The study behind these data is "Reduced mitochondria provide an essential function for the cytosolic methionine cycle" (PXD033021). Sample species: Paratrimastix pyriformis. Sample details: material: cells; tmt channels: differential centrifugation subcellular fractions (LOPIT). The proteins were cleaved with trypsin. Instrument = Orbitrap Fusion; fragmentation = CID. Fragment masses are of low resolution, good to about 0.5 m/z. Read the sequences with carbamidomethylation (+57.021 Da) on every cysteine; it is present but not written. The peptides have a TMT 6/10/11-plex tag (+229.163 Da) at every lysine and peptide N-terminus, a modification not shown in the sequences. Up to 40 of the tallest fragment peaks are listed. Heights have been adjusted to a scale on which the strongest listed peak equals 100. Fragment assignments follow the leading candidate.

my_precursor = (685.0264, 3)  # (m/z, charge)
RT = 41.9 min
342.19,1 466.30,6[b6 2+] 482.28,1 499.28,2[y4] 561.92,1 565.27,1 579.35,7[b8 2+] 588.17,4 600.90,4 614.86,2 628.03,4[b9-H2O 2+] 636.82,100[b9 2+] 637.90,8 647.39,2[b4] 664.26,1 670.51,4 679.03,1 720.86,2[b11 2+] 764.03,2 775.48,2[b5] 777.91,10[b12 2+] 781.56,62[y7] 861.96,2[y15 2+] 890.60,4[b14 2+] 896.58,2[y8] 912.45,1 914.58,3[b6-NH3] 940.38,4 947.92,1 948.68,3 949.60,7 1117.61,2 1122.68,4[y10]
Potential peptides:
1. TTSQQRPEDPANPQVR - near certain, 99%
Mods: only the fixed ones
Calculated monoisotopic mass: 2052.0551 Da
Explained intensity: 82%
Source protein: DNA-directed RNA polymerase subunit beta (PAPYR_7509, A0ABQ8UHD9)
Species: Paratrimastix pyriformis
Precursor neutral mass: 2052.057 Da
Order taken from the database: T2-Q4, P7-E8, P10-A11, P13-Q14, V15-R16